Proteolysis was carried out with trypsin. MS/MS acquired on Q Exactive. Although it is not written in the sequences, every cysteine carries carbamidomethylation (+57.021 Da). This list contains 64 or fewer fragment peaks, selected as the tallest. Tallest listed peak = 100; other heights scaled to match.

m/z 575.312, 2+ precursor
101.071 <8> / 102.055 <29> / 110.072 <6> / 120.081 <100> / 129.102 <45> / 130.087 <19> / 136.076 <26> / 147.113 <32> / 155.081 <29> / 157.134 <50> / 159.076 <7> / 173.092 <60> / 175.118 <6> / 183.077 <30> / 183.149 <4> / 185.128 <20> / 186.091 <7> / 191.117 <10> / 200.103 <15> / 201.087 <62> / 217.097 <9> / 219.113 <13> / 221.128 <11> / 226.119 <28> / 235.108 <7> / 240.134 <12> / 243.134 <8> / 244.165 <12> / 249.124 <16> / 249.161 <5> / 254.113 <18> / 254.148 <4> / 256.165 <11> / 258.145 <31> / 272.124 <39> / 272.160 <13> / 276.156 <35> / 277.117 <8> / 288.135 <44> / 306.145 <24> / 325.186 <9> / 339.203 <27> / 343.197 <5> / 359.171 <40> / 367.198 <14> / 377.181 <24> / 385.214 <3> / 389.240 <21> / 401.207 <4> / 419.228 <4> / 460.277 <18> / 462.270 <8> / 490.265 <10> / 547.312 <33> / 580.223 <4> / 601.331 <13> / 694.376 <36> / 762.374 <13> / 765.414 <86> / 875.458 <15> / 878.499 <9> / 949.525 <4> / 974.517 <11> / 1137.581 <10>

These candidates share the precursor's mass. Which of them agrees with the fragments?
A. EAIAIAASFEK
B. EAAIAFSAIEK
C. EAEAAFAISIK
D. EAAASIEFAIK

Answer B: EAAIAFSAIEK.

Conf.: 0.99
Fragment matches: a1 (102.055); imm(F) (120.081); y1-H2O (129.102); y1-NH3 (130.087); y1 (147.113); int AI-CO (157.134); int SA (159.076); a2 (173.092); b2-H2O (183.077); int AI (185.128); int AF-CO (191.117); b2 (201.087); int FS-H2O (217.097); int AF (219.113); int FS (235.108); int IE (243.134); b3-H2O (254.113); int SAI-H2O (254.148); int AAI (256.165); y2-H2O (258.145); b3 (272.124); int SAI (272.160); y2 (276.156); int AFS-H2O (288.135); int AFS (306.145); b4-H2O (367.198); int AFSA (377.181); y3 (389.240); int IAFS (419.228); y4 (460.277); y5 (547.312); y6 (694.376); y7 (765.414); y8 (878.499)